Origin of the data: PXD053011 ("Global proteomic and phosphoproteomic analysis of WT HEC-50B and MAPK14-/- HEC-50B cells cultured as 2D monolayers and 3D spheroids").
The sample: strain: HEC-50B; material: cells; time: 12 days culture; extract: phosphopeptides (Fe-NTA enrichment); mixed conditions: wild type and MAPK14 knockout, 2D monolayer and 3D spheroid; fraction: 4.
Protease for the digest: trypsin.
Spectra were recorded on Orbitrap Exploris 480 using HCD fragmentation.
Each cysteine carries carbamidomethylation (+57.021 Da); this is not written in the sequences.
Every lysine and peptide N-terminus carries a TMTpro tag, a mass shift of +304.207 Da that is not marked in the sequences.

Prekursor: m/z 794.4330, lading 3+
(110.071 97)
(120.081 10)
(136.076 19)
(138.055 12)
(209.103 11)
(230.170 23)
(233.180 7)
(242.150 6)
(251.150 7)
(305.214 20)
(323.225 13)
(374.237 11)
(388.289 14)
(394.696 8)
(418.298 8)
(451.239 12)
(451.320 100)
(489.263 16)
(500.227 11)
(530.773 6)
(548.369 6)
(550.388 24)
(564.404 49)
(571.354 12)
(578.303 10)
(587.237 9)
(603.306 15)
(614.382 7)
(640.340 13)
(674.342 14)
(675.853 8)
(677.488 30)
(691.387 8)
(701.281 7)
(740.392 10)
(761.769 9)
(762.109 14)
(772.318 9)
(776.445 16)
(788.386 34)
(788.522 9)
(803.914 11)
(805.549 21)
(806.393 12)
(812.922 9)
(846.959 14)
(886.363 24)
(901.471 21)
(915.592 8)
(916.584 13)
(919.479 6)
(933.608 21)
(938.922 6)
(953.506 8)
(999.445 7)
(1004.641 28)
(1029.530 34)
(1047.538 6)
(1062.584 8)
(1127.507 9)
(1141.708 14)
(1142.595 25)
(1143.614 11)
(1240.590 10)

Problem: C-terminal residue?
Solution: K, that is, lysine.

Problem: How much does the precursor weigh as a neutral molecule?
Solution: The value is 2380.277 Da, the product of (m/z − 1.00728) and 3.

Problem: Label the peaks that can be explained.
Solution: y1 = 451.320, y2 = 564.404, y3 = 677.488, y4 = 805.549, y5 = 933.608, y6 = 1004.641, y7 = 1141.708, y7²⁺ = 571.354, b2 = 587.237, b4 = 701.281, b5 = 772.318, b6 = 886.363, b7 = 999.445, b8 = 1127.507, b9 = 1240.590, y4-NH3 = 788.522, y5-NH3 = 916.584, b2-H3PO4 = 489.263, b4-H3PO4 = 603.306, b5-H3PO4 = 674.342, b6-H3PO4 = 788.386, b7-H3PO4 = 901.471, b8-H3PO4 = 1029.530, b10-H3PO4²⁺ = 640.340, b11-H3PO4²⁺ = 675.853, b13-H3PO4²⁺ = 803.914, p-H3PO4³⁺ = 761.769, int. HA = 209.103, int. IQ = 242.150, int. LH = 251.150, immonium H = 110.071, tag ion = 305.214, p-H3PO4³⁺+i = 762.109

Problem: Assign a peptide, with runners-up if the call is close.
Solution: S[+79.9663]DGGANIQLHAQQLLK
Estimated probability: 99%
Close rivals: none

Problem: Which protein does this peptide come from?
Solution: Serine/threonine-protein kinase SIK3 (SIK3, Q9Y2K2), residues 551 to 566.

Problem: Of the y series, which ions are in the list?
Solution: y1, y2, y3, y4, y5, y6 and y7.

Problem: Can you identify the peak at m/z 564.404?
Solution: The ion at m/z 564.404 is y2, corresponding to the last 2 residues (LK), charge 1+.